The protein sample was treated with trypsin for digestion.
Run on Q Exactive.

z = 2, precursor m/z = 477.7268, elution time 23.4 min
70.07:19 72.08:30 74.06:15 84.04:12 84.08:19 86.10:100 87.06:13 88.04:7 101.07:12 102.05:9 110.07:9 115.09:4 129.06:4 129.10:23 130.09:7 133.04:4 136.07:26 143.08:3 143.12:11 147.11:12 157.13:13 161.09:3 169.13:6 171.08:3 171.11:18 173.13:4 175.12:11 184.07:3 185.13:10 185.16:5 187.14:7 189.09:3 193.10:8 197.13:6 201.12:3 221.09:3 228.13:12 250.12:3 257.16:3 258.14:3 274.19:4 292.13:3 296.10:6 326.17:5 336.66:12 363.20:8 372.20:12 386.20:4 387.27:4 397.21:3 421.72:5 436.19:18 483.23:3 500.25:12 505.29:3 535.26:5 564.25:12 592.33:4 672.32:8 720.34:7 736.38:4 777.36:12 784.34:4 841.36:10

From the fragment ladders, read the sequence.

The precursor at m/z 477.7268, charge 2+, has a neutral mass of 953.439 Da.

y series, read from the C-terminus, beginning at water plus a proton (19.018):
y1 175.12: +156.10 = R
y(n) 436.19: +261.07 = possibly C(+57.02) + T, or M(+15.99) + N
y(n) 564.25: +128.06 = Q
y(n) 784.34: +220.09 = possibly G + Y
y(n) 841.36: +57.02 = G
Step from the final y ion to the whole peptide (MH+): 113.09 = L/I

b ions in order from the N-terminus, measured from a proton (1.007):
b2 171.11: +170.10 = possibly A + V, or G + L/I
b3 228.13: +57.02 = G

b 228.13 plus y 564.25 differs from the neutral mass plus two protons by 163.07 = Y

Combined: LGGYQ[gap 261.07]R. These steps give only the mass of each gap. L is written for L/I.

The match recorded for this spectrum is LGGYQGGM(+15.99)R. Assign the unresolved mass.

The gap of 261.07 is GGM(+15.99), calculated 261.078.
Total: 953.439 Da calculated, 953.439 Da from the precursor.

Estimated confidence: very strong
Assignments:
- Q-NH3 immonium, 84.04
- L/I immonium, 86.10
- Q immonium, 101.07
- Y immonium, 136.07
- a2, 143.12
- b2, 171.11
- y1, 175.12
- b3, 228.13
- y4-CH4SO, 372.20
- y4, 436.19
- y5-CH4SO, 500.25
- y5, 564.25
- y7-CH4SO, 720.34
- y8-CH4SO, 777.36
- y7, 784.34
- y8, 841.36